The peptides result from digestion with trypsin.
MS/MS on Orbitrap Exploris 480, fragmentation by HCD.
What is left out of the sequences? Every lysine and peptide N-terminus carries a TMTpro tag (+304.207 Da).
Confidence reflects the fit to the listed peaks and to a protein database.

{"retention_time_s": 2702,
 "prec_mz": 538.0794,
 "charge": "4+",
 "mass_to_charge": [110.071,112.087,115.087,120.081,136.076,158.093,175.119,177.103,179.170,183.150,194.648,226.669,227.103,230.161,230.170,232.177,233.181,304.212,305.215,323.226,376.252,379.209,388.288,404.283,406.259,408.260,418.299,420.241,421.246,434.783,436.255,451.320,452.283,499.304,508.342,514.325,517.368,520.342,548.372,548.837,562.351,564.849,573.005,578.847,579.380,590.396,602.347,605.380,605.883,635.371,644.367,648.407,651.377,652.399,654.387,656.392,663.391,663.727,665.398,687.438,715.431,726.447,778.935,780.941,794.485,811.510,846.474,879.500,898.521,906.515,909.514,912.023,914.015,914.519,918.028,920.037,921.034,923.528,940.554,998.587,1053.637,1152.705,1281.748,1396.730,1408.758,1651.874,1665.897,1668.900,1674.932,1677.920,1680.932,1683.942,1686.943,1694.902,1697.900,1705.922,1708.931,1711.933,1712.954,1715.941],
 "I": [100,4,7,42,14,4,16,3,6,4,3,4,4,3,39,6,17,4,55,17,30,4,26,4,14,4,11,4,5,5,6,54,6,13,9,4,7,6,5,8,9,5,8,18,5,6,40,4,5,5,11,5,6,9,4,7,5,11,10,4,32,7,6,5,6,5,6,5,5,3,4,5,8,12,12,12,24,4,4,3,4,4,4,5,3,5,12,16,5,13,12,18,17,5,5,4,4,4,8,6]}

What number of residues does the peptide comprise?
It contains 10 residues.

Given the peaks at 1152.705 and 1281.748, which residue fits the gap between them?
A difference of 129.043 is observed; it matches glutamate (E), residue mass 129.043.

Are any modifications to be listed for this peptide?
The answer is no.

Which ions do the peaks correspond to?
mz,ion
451.320,y1 +K
304.212,y2++ +R
811.510,y4 +GF
406.259,y4++
940.554,y5 +E
1053.637,y6 +L
1152.705,y7 +V
1281.748,y8 +E
436.255,b1 +M
434.783,b2++ +K
499.304,b3++ +E
548.837,b4++ +V
605.380,b5++ +L
590.396,y2-NH3
794.485,y4-NH3
923.528,y5-NH3
408.260,a1
112.087,immonium R-NH3
120.081,immonium F
305.215,tag ion
605.883,b5++ isotope

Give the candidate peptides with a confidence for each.
#1 MKEVLEGFRK [firm, 99%]

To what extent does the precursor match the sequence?
Theoretical m/z 538.0800; mass error -1.2 ppm.

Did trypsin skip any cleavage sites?
The peptide has 2, after K2 and R9.

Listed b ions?
b1, b2, b3, b4 and b5.

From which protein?
Transforming acidic coiled-coil-containing protein 2 (TACC2, O95359), residues 2842 to 2851.